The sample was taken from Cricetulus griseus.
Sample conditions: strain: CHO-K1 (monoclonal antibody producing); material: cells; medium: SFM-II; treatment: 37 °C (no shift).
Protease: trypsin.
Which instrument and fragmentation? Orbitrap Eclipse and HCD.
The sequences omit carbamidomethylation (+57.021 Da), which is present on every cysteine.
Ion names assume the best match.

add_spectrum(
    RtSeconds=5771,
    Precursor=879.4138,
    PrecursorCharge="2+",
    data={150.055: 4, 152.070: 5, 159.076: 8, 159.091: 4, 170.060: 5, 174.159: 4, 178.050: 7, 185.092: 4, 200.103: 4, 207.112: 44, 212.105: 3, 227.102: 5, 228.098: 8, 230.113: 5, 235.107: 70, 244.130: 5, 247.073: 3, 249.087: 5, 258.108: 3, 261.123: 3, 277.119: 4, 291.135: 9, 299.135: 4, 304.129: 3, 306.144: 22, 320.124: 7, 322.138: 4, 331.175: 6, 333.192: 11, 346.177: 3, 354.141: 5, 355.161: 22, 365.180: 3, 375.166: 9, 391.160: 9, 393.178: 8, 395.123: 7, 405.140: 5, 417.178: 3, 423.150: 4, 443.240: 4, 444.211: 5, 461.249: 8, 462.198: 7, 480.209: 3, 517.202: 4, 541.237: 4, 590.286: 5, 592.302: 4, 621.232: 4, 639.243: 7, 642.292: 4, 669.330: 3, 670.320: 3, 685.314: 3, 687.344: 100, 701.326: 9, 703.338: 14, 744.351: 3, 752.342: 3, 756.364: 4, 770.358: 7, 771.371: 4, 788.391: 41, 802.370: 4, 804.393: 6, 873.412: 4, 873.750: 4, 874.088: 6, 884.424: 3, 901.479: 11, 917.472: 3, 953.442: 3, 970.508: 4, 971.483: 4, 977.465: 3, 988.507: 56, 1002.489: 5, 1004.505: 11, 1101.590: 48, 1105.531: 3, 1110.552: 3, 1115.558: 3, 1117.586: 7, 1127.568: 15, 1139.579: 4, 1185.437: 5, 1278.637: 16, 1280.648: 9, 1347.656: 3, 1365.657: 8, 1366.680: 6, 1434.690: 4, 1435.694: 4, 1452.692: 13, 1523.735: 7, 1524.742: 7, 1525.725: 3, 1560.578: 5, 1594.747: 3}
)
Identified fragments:
333.192 → y2 +WK
1278.637 → y11
1365.657 → y12 +S
1452.692 → y13 +S
1523.735 → y14 +A
235.107 → b2 +FS
306.144 → b3 +A
393.178 → b4 +S
480.209 → b5 +S
1347.656 → y12-H2O
1434.690 → y13-H2O
375.166 → b4-H2O
462.198 → b5-H2O
207.112 → a2
365.180 → a4
159.091 → imm W
1435.694 → y13-H2O iso1
1524.742 → y14 iso1
Rank 1: FSASSNSSNTSIEIWK
Est. probability: 0.60
Next best: none of these, 0.40